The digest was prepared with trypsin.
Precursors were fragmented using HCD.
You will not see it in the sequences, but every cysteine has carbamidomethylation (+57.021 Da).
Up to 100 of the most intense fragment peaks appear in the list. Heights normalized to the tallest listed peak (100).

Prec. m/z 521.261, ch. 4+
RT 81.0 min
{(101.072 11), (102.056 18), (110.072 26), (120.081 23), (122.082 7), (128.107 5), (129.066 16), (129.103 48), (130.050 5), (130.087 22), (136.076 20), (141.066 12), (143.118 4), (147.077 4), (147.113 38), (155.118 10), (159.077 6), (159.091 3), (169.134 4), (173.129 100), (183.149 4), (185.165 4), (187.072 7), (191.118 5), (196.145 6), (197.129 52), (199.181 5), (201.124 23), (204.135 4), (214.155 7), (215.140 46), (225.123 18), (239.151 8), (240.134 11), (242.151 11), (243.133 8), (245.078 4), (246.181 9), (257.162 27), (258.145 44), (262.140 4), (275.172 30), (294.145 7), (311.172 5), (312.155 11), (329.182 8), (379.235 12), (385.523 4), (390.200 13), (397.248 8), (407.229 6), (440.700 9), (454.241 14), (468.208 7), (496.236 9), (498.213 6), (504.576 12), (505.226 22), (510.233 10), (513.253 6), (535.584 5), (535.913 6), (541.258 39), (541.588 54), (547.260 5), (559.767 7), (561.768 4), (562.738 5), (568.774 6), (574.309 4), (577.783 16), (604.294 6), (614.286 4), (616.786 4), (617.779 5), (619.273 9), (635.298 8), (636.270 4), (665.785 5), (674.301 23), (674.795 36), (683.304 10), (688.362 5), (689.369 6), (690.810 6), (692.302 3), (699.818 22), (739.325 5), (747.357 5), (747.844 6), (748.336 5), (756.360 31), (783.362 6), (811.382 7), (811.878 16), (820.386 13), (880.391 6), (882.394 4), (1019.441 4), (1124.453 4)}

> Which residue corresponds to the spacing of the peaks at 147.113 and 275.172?
The separation is 128.059, consistent with glutamine (Q) at residue mass 128.059.

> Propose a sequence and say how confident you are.
ELSIQIEDERQHVN(deam)DQK
Conf.: 99%

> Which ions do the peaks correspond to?
101.07  Imm-Q
102.06  a(1)
110.07  Imm-H
129.10  y(1)-18
130.09  y(1)-17
147.11  y(1)
215.14  a(2)
225.12  b(2)-18
243.13  b(2)
257.16  y(2)-18
258.15  y(2)-17
275.17  y(2)
311.17  internal SIQ-18
312.16  b(3)-18
329.18  internal SIQ
385.52  y(9)^3
390.20  y(3)
504.58  y(12)^3
505.23  y(4)
547.26  y(13)^3
568.77  y(9)-18^2
577.78  y(9)^2
604.29  y(5)
635.30  y(10)^2
690.81  y(11)-18^2
699.82  y(11)^2
747.36  y(12)-18^2
747.84  y(12)-17^2
756.36  y(12)^2
811.38  y(13)-18^2
811.88  y(13)-17^2
820.39  y(13)^2

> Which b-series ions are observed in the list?
b2.

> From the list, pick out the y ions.
y1, y2, y3, y4, y5, y9, y10, y11, y12 and y13.